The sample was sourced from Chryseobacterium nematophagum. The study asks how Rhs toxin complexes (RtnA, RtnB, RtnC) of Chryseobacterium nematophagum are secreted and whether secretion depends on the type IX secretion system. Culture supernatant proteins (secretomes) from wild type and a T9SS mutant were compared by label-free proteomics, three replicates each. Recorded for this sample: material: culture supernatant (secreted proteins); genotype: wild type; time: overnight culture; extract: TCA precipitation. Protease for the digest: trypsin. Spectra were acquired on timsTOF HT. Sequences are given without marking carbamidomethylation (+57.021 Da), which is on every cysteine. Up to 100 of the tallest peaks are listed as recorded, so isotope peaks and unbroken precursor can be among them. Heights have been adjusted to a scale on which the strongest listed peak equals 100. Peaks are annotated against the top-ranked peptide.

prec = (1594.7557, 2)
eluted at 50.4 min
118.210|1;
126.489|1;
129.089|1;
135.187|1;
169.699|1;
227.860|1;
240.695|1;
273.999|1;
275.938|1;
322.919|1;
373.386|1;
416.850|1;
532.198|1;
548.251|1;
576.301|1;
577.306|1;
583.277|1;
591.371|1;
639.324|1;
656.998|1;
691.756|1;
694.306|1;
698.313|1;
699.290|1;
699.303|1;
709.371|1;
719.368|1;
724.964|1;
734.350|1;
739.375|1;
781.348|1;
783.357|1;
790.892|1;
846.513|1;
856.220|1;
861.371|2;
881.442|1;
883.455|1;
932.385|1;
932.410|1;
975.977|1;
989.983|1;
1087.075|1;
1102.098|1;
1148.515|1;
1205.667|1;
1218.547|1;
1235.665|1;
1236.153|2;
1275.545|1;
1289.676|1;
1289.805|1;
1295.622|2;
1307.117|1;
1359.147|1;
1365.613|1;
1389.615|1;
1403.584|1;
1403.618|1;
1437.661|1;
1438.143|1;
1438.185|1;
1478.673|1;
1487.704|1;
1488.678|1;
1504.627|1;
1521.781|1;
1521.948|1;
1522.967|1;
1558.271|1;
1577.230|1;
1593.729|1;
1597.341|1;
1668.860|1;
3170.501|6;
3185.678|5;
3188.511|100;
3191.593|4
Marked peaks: [(583.28, "y5"), (698.31, "y6 +D"), (861.37, "y7 +Y"), (932.41, "y8 +A"), (1218.55, "y11 +ASQ"), (1275.55, "y12 +G"), (1403.62, "y13 +Q"), (1307.12, "y24^2+"), (1487.70, "y27^2+ +TPY"), (576.30, "b5"), (881.44, "b8 +GTF"), (1295.62, "b12"), (3188.51, "prec")]
Interpretation: LTTPYGTFNTQAIIYTQGASQAYDAYDSK
Conf.: 60%
Observed mass: 3187.497 Da